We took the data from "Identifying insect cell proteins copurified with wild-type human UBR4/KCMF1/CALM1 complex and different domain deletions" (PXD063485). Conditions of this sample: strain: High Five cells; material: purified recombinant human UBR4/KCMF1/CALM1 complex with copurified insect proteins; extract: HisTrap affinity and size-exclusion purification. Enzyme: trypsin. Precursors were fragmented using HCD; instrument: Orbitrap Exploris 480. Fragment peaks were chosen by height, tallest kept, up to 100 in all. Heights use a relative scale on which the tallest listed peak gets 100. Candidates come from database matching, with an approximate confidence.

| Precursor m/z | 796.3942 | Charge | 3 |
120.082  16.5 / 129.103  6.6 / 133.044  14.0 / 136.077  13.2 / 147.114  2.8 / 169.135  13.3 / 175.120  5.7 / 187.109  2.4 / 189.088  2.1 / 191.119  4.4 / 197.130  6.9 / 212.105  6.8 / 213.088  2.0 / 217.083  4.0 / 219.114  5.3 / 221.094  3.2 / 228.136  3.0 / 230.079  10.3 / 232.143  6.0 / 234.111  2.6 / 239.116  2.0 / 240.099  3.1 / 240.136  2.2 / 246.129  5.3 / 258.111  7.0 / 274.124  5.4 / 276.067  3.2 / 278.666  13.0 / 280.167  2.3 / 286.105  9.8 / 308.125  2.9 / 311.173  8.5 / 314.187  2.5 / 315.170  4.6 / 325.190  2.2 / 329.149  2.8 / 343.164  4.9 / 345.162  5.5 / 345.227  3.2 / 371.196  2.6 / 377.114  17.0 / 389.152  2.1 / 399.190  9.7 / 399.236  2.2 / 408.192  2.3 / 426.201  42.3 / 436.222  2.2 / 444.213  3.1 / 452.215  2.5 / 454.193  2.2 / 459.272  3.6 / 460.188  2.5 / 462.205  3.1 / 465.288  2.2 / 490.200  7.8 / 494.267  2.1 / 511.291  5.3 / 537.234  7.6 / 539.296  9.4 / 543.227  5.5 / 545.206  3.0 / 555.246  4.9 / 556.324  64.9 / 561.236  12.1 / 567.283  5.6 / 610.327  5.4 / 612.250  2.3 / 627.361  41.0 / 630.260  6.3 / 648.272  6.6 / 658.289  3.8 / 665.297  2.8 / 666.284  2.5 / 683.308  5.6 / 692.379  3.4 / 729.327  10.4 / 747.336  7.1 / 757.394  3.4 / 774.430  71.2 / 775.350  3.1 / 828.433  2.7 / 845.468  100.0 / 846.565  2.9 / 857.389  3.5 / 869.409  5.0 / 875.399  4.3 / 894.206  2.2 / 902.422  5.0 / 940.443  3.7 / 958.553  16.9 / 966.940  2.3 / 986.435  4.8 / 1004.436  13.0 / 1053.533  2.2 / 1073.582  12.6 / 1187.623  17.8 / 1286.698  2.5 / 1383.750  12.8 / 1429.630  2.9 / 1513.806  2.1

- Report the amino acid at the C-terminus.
  That is arginine (R).

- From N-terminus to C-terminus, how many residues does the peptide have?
  Number of residues: 22.

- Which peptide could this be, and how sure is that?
  TDC(cam)LASVQEPVNDIAFAPNLGR
Conf.: near certain, 99%

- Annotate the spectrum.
  120.082 = F immonium, 133.044 = C(cam) immonium, 169.135 = internal PV-CO, 175.120 = y1, 187.109 = internal SV, 189.088 = a2, 191.119 = internal AF-CO, 197.130 = internal PV, 212.105 = internal PN, 217.083 = b2, 219.114 = internal AF, 228.136 = internal VQ, 230.079 = internal ND, 232.143 = y2, 240.099 = internal QE-H2O, 246.129 = internal C(cam)L-CO, 258.111 = internal QE, 274.124 = internal C(cam)L, 276.067 = internal DC(cam), 278.666 = y5^2+, 311.173 = internal PVN, 314.187 = y6^2+, 315.170 = internal SVQ, 325.190 = internal PNL, 329.149 = internal VND, 343.164 = internal NDI, 345.162 = internal C(cam)LA, 345.227 = y3, 377.114 = b3, 389.152 = internal DC(cam)L, 426.201 = internal PVND, 444.213 = internal SVQE, 459.272 = y4, 460.188 = internal DC(cam)LA, 462.205 = a4, 490.200 = b4, 539.296 = y5-NH3, 543.227 = b5-H2O, 556.324 = y5, 561.236 = b5, 610.327 = internal PVNDIA, 627.361 = y6, 630.260 = b6-H2O, 648.272 = b6, 692.379 = y13^2+, 729.327 = b7-H2O, 747.336 = b7, 774.430 = y7, 828.433 = y8-NH3, 845.468 = y8, 857.389 = b8-H2O, 875.399 = b8, 958.553 = y9, 986.435 = b9-H2O, 1004.436 = b9, 1073.582 = y10, 1187.623 = y11, 1286.698 = y12, 1383.750 = y13, 1429.630 = b13

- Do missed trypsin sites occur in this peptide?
  Missed cleavages: none.

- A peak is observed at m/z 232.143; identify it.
  m/z 232.143 = y2; the last 2 residues (GR), charge 1+.